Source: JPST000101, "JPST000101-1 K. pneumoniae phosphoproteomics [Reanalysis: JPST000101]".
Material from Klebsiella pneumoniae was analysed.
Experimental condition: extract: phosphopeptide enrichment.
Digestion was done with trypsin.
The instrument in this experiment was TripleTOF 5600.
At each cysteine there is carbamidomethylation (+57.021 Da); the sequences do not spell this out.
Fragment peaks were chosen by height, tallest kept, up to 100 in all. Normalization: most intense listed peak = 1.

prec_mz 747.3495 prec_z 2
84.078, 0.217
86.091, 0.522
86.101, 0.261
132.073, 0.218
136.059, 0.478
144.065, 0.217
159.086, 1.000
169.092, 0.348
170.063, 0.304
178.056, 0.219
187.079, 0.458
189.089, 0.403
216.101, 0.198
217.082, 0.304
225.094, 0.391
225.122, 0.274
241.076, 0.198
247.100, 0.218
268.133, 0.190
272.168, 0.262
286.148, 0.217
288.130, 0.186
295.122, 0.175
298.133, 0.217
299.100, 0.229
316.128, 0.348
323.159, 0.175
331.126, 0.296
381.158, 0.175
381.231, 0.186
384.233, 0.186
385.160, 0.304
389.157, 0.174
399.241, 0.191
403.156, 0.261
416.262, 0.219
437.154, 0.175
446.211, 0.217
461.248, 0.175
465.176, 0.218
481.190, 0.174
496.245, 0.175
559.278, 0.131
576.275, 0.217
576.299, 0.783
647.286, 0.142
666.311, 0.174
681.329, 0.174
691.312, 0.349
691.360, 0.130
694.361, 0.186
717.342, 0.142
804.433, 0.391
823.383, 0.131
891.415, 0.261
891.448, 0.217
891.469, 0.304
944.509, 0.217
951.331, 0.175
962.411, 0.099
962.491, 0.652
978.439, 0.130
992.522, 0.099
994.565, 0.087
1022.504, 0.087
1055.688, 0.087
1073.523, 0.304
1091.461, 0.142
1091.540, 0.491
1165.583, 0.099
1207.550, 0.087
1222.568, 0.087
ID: DTWEASLDCLQR
Est. probability: 98%
Also possible: none found
Molecular formula: C62H96N18O23S
Calculated mass: 1492.6616 Da
Bonds covered: 7 of 11
Observed mass: 1492.684 Da
Order not fixed by the main ion series: D1-T2, S6-L7, L10-R12
Marked peaks: a2+ at 189.089, b2+ at 217.082, y2-NH3+ at 286.148, y3-NH3+ at 399.241, b3+ at 403.156, y3+ at 416.262, y4+ at 576.299, y5+ at 691.312, y7+ at 891.448, y8+ at 962.491, y9-H2O+ at 1073.523